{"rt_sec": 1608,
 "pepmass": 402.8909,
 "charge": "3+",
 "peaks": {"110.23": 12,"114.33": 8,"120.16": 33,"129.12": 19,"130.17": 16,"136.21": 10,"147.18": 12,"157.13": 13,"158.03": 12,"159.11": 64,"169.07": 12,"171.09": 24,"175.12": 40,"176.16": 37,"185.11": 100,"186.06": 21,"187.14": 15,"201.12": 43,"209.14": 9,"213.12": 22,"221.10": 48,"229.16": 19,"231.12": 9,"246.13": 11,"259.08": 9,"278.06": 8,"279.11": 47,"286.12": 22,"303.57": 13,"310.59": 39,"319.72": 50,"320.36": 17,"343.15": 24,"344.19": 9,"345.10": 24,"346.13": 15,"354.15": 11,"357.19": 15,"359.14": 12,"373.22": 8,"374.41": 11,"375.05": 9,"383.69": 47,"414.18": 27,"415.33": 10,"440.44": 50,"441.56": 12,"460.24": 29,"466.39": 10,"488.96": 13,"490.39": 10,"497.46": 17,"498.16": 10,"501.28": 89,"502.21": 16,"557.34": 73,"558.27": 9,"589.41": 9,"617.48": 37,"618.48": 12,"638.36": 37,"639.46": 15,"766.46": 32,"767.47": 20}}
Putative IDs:
1. LVDIGAHSAPAR (prob. 99%)
PTMs: none
Elemental formula: C52H87N17O16
Monoisotopic mass: 1205.6517 Da
Share of listed intensity explained: 41%
Observed mass: 1205.651 Da
Residues whose order the peaks leave open: L1-V2, G5-A6
Assignments: 185.11 is a2 | 501.28 is y5 | 440.44 is y9++ | 319.72 is y6++ | 383.69 is y8++ | 175.12 is y1 | 638.36 is y6 | 766.46 is y8 | 414.18 is y4 | 343.15 is y3 | 213.12 is b2 | 767.47 is y8 iso1 | 229.16 is y2-NH3 | 502.21 is y5 iso1 | 639.46 is y6 iso1 | 157.13 is y1-H2O | 246.13 is y2 | 415.33 is y4 iso1

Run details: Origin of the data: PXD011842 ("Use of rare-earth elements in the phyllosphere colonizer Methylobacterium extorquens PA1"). Sample source (organism): Methylorubrum extorquens PA1. Recorded for this sample: strain: PA1; material: bacterial cells. Protein cleavage by trypsin. MS2 spectra: HCD, acquired on Orbitrap Fusion. MS2 resolution: low (0.5 m/z tolerance).